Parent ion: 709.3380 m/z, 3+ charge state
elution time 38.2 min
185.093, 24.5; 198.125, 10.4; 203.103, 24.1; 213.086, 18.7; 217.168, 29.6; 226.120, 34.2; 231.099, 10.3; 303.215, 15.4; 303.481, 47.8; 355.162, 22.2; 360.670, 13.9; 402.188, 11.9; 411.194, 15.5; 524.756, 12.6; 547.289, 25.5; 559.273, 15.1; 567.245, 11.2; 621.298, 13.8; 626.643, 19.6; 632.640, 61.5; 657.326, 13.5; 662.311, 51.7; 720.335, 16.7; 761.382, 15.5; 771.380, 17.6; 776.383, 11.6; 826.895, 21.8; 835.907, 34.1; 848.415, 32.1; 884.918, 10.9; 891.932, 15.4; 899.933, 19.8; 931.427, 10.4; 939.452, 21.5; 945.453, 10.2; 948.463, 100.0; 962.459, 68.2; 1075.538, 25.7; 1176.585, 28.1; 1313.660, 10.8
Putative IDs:
- ETPQEVEHTINSVDEDRK, probability 0.99
Modified residues: none; Chemical formula: C87H140N26O36; Share of listed intensity explained: 73%; Cleavages seen: 13 of 17; From protein: Cullin-2 (Cul2, Q9V9R2); Protein positions: 668-685; Order taken from the database: E1-T2, V6-E7, E15-D16, R17-K18
Peak assignments:
y16++: 948.463
y8: 962.459
y16+++: 632.640
y5: 662.311
int(PQ): 226.120
y14++: 835.907
y7: 848.415
y10: 1176.585
y9: 1075.538
y4: 547.289
a2: 203.103
int(PQE): 355.162
y14-H2O++: 826.895
y16-H2O++: 939.452
y15++: 899.933
b2-H2O: 213.086
y13++: 771.380
int(PQEVEH): 720.335
y6: 761.382
y2: 303.215
y11++: 657.326
b5-H2O: 567.245
y11: 1313.660
int(PQ-CO): 198.125
b2: 231.099

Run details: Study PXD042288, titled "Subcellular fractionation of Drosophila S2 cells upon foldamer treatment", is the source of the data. Sample from Drosophila melanogaster. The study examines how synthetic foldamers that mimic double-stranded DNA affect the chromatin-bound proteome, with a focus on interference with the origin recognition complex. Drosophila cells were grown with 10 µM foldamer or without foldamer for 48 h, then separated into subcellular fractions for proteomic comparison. Conditions of this sample: material: cultured cells; medium: Schneider's Drosophila medium; time: 48 h. The proteins had been digested by trypsin. The peptide ions were fragmented by HCD; the mass spectrometer was Q Exactive HF.